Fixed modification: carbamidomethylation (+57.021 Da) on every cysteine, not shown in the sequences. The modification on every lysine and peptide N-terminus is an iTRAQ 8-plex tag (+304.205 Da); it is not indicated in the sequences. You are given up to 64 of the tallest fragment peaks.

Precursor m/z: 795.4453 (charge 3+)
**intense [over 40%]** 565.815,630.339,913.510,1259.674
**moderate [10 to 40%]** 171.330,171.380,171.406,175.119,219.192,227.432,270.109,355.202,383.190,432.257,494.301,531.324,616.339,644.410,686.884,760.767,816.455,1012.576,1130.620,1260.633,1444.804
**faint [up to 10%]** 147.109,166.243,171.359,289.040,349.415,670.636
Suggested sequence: WRPIASDEIVPGDIVSIGR (prob. 0.99)
Modifications: only the fixed ones
Formula: C100[13C]7H174N29[15N]O31
Cleavages seen: 9 of 18
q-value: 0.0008
Neutral mass: 2383.314 Da
Residues the ladder does not order: W1-D7, G12-D13, S16-G18
Peak identities:
| m/z | ion |
|---|---|
| 175.119 | y1 |
| 270.109 | int. PGD |
| 383.190 | int. PGDI |
| 432.257 | y4 |
| 531.324 | y5 |
| 565.815 | b7++ |
| 630.339 | b8++ |
| 644.410 | y6 |
| 686.884 | b9++ |
| 816.455 | y8 |
| 913.510 | y9 |
| 1012.576 | y10 |
| 1130.620 | b7 |
| 1259.674 | b8 |

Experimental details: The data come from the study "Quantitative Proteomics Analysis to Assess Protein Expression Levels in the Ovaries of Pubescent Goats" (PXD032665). The biological material was derived from Capra hircus. Sample details: strain: Anhui white goat; material: ovary; itraq mix: prepubertal and pubertal ovaries. Proteolytic enzyme: trypsin. Source instrument: Q Exactive HF.